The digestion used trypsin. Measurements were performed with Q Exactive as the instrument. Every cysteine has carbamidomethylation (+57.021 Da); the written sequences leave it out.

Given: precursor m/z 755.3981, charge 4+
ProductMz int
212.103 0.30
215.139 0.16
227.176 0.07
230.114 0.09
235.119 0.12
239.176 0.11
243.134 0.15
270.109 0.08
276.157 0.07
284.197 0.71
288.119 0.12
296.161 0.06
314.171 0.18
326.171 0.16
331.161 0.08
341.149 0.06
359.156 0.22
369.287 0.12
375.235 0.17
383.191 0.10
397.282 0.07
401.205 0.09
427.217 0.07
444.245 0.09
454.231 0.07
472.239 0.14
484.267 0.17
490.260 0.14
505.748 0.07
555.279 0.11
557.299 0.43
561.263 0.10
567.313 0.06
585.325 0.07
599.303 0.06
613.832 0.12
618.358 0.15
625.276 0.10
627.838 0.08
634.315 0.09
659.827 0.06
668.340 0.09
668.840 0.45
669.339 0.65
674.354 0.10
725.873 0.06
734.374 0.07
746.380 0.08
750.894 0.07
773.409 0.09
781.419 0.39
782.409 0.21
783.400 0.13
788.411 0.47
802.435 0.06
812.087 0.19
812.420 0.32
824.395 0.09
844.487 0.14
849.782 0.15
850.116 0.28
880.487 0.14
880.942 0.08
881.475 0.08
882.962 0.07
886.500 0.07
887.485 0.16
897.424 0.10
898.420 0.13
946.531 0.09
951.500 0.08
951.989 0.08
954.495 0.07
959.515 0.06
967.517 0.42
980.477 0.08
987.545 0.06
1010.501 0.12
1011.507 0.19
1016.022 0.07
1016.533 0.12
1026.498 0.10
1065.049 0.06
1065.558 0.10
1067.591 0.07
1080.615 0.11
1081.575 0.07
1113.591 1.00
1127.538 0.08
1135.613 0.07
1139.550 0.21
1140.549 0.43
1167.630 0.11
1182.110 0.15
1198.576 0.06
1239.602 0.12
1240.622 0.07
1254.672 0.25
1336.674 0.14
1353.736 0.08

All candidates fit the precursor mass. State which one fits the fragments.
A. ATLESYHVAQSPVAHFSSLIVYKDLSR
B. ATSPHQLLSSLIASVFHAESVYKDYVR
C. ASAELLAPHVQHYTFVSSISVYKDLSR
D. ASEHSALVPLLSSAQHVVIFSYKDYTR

Which one? C, ASAELLAPHVQHYTFVSSISVYKDLSR. The matched b and y ions number 5 for A, 1 for B, 25 for C and 3 for D.

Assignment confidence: very strong
Assignments: 212.103 = b3-H2O, 230.114 = b3, 270.109 = internal SAE-H2O, 288.119 = internal SAE, 296.161 = internal AEL-H2O, 314.171 = internal AEL, 331.161 = a4, 341.149 = b4-H2O, 359.156 = b4, 375.235 = y3, 401.205 = internal SAEL, 444.245 = a5, 454.231 = b5-H2O, 472.239 = b5, 484.267 = y8²⁺, 490.260 = y4, 567.313 = b6-H2O, 585.325 = b6, 599.303 = internal PHVQH, 618.358 = y5, 627.838 = b12²⁺, 750.894 = y13²⁺, 781.419 = y6, 788.411 = y20³⁺, 812.087 = y21³⁺, 812.420 = y21³⁺ 13C, 849.782 = y22³⁺, 850.116 = y22³⁺ 13C, 880.487 = y7, 882.962 = b16²⁺, 887.485 = y23³⁺, 951.500 = y16²⁺, 967.517 = y8, 1065.049 = y18²⁺, 1065.558 = y18²⁺ 13C, 1080.615 = y9, 1167.630 = y10, 1182.110 = y20²⁺, 1254.672 = b12, 1353.736 = y12
Apparently also in the isolation window: IAVIPGDGIGIEVTR [z=2] - 284.197 = b3, 397.282 = b4, 844.487 = y8, 959.515 = y9, 1016.533 = y10, 1113.591 = y11